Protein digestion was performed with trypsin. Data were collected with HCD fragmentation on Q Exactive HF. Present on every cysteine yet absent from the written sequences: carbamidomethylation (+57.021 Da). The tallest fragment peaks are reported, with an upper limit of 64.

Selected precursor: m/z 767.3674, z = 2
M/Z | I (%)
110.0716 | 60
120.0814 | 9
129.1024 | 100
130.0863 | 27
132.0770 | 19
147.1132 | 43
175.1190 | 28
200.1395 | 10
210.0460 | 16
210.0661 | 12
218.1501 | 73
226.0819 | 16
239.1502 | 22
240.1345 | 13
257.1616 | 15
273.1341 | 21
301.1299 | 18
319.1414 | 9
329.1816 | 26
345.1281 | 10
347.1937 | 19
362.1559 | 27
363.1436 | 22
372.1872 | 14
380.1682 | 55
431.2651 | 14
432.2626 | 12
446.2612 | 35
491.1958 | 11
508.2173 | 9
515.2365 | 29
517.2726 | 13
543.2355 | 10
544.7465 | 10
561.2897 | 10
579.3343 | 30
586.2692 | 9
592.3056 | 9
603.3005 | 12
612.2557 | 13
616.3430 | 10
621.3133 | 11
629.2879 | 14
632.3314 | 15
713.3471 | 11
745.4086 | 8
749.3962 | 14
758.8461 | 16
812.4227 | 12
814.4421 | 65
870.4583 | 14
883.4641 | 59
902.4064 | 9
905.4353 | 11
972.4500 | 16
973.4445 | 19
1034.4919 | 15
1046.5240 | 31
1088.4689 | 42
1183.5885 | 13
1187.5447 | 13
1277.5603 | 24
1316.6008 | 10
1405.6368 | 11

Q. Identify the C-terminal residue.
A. The residue is lysine (K).

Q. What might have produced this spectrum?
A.
  KQDQECLADVEAK	0.99

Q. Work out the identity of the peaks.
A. 147.11 [y1] | 218.15 [y2] | 347.19 [y3] | 446.26 [y4] | 561.29 [y5] | 632.33 [y6] | 745.41 [y7] | 905.44 [y8] | 1034.49 [y9] | 1277.56 [y11] | 1405.64 [y12] | 257.16 [b2] | 372.19 [b3] | 629.29 [b5] | 902.41 [b7] | 973.44 [b8] | 1088.47 [b9] | 544.75 [b9++] | 1187.54 [b10] | 1316.60 [b11] | 129.10 [y1-H2O] | 130.09 [y1-NH3] | 200.14 [y2-H2O] | 329.18 [y3-H2O] | 239.15 [b2-H2O] | 240.13 [b2-NH3] | 612.26 [b5-NH3] | 758.85 [precursor-NH3++]

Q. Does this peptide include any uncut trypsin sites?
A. 1, after K1.

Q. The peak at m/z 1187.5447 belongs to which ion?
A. The peak at m/z 1187.5447 is the ion b10, which here means the first 10 residues (KQDQECLADV), charge 1+.

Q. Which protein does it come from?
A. Probable 4-aminobutyrate aminotransferase, mitochondrial (gta-1, Q21217, Caenorhabditis elegans), residues 248 to 260.